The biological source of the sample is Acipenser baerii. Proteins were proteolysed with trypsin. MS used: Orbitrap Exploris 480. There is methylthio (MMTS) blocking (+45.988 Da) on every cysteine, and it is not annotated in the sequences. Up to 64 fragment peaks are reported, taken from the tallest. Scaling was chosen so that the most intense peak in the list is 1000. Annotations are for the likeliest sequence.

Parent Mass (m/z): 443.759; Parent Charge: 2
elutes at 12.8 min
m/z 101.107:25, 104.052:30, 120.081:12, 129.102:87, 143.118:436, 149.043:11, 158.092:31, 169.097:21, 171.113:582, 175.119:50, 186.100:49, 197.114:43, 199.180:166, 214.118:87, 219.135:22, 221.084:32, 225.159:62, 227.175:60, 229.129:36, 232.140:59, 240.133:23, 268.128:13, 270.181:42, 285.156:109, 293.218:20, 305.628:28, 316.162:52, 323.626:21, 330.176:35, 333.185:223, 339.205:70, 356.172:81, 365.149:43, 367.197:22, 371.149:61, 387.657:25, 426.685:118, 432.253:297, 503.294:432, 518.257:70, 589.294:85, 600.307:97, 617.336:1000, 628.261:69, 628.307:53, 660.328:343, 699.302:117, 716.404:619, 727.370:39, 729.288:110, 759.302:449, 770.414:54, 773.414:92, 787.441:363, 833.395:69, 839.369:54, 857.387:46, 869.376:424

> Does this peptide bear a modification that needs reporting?
No.

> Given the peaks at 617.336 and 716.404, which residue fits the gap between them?
The gap amounts to 99.068; the matching residue is valine (V) at residue mass 99.068.

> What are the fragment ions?
* 175.119 = y1 +R
* 232.140 = y2 +G
* 333.185 = y3 +T
* 432.253 = y4 +V
* 503.294 = y5 +A
* 617.336 = y6 +N
* 716.404 = y7 +V
* 787.441 = y8 +A
* 171.113 = b2 +VA
* 270.181 = b3 +V
* 158.092 = y1-NH3
* 316.162 = y3-NH3
* 600.307 = y6-NH3
* 770.414 = y8-NH3
* 367.197 = b4-NH3
* 143.118 = a2
* 214.118 = internal VN
* 285.156 = internal AVN

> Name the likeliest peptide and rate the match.
VAVNAVTGR
Match probability: 0.99